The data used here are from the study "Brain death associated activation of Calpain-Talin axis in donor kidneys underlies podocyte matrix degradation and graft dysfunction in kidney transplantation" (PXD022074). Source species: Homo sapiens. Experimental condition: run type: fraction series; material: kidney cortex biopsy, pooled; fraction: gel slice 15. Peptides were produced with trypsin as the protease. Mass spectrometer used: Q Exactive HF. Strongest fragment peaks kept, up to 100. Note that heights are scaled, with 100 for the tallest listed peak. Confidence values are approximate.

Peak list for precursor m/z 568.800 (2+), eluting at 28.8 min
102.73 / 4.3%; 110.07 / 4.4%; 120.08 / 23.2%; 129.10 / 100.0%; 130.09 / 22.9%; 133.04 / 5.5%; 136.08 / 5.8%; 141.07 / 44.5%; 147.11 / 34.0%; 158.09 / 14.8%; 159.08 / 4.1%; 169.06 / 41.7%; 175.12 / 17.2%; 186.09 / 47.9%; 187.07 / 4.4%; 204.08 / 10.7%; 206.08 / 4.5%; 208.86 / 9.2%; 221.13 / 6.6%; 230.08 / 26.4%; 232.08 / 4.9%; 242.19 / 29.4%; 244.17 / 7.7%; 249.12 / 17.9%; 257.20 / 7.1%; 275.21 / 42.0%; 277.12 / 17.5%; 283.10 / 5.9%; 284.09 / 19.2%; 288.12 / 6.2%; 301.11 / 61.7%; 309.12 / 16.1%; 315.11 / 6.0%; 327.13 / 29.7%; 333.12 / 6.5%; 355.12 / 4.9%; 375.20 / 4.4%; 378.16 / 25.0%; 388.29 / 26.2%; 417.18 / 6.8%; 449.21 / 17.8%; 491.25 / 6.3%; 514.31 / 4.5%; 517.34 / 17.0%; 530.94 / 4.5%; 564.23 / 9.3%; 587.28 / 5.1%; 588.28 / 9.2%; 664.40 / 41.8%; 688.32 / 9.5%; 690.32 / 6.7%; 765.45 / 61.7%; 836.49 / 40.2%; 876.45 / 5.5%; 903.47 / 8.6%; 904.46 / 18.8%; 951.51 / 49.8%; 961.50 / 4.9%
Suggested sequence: ANDATFEIKK, 99%
PTMs: none
Bond coverage: 8 of 9
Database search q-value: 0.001
Organism: Homo sapiens
Order taken from the database: A1-N2
Peak assignments: 120.08 immonium F, 129.10 y1-H2O, 130.09 y1-NH3, 147.11 y1, 158.09 a2, 159.08 int DA-CO, 169.06 b2-NH3, 186.09 b2, 187.07 int DA, 221.13 int TF-CO, 230.08 int ND, 242.19 int IK, 249.12 int TF, 257.20 y2-H2O, 275.21 y2, 277.12 int FE, 283.10 b3-H2O, 284.09 b3-NH3, 288.12 int DAT, 301.11 b3, 355.12 b4-NH3, 378.16 int TFE, 388.29 y3, 449.21 int ATFE, 517.34 y4, 664.40 y5, 765.45 y6, 836.49 y7, 951.51 y8